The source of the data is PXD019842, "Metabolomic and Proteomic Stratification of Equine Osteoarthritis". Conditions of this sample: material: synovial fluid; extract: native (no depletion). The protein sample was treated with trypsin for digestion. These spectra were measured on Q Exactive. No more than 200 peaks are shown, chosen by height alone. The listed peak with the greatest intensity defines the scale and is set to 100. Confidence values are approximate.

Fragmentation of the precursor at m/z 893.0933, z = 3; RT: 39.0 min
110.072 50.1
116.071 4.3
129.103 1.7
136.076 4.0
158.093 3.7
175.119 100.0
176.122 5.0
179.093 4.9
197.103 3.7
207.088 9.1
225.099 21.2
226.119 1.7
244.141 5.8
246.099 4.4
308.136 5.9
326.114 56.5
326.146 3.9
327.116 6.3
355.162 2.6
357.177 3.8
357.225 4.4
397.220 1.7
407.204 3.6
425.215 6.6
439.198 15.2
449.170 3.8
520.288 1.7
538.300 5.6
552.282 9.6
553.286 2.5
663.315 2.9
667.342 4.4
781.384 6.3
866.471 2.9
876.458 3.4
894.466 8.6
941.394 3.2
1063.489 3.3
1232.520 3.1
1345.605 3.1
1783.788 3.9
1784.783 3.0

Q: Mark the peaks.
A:
175.119: y1+
326.114: y2+
110.072: H immonium
225.099: b2+
439.198: y3+
552.282: y4+
207.088: b2-H2O+
425.215: b4+
327.116: y2+ 13C
781.384: b7+
308.136: b3-H2O+
538.300: b5+
176.122: y1+ 13C
667.342: b6+
136.076: Y immonium
326.146: b3+
1783.788: y14+
357.177: int. LEN
158.093: y1-NH3+
197.103: a2+
407.204: b4-H2O+
876.458: b8-H2O+
1063.489: b18++
1784.783: y14+ 13C
663.315: y5-NH3+
355.162: int. PQE
553.286: y4+ 13C
520.288: b5-H2O+
397.220: a4+
226.119: int. PQ

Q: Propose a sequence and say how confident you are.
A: HSTVLENLPQEADRDEYQLLC[+47.9847]R
Probability: 0.90

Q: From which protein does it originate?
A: Serotransferrin (TF, P27425), residues 228 to 249; number of other genes with the same peptide: 1.

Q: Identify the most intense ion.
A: The ion at m/z 175.119 is y1+, corresponding to the last residue (R), charge 1+.

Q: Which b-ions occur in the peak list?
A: b2, b3, b4, b5, b6, b7 and b18.